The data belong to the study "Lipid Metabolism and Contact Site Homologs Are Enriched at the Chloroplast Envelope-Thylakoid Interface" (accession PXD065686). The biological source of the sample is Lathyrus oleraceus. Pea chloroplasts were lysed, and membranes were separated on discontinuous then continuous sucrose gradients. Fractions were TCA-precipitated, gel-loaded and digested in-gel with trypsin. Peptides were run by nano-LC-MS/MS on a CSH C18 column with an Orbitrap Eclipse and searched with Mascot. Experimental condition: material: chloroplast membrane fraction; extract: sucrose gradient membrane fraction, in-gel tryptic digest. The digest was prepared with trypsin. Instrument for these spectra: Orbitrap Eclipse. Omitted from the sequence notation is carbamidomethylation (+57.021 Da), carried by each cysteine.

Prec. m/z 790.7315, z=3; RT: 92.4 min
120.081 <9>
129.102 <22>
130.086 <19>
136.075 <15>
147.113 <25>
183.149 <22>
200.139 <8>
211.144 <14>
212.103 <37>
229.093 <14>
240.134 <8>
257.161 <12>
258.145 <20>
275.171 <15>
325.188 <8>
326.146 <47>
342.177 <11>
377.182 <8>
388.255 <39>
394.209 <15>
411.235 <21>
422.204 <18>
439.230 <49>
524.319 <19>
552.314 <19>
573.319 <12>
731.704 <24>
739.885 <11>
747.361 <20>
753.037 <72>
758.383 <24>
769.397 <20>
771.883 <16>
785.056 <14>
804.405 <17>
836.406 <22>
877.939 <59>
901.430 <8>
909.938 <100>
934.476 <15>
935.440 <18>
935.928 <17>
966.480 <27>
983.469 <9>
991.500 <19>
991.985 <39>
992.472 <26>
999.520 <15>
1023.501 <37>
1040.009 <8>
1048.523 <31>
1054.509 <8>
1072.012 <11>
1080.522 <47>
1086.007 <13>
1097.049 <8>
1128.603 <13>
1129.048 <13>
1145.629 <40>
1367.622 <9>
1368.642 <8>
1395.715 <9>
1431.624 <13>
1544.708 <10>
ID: LPNNIFEM[+15.9949]SYPLREFDLQK
P(correct): 0.99
PTMs: oxidation on M8; Calculated mass: 2369.1726 Da; Error: +0.0 ppm; Explained intensity: 79%; Cleavages seen: 12 of 18; From protein: Protein RETICULATA-RELATED 1, chloroplastic (KIW84_056920, A0A9D5ALS9); Location: 321-339; Precursor neutral mass: 2369.173 Da; Stretches of unproven order: S9-Y10, P11-D16
Ion assignments:
- 147.113: y1
- 275.171: y2
- 388.255: y3
- 1145.629: y9
- 573.319: y9 2+
- 1395.715: y11
- 771.883: y12 2+
- 836.406: y13 2+
- 909.938: y14 2+
- 966.480: y15 2+
- 1023.501: y16 2+
- 1080.522: y17 2+
- 1129.048: y18 2+
- 753.037: y18 3+
- 211.144: b2
- 325.188: b3
- 439.230: b4
- 552.314: b5
- 129.102: y1-H2O
- 130.086: y1-NH3
- 257.161: y2-H2O
- 258.145: y2-NH3
- 1128.603: y9-NH3
- 739.885: y12-CH4SO 2+
- 804.405: y13-CH4SO 2+
- 877.939: y14-CH4SO 2+
- 901.430: y14-NH3 2+
- 991.500: y16-CH4SO 2+
- 1048.523: y17-CH4SO 2+
- 1072.012: y17-NH3 2+
- 1097.049: y18-CH4SO 2+
- 422.204: b4-NH3
- 183.149: a2
- 411.235: a4
- 524.319: a5
- 769.397: precursor-CH4SO 3+
- 785.056: precursor-NH3 3+
- 212.103: int PN
- 229.093: int NN
- 326.146: int PNN
- 342.177: int NNI
- 758.383: int PLREFD
- 120.081: imm F
- 136.075: imm Y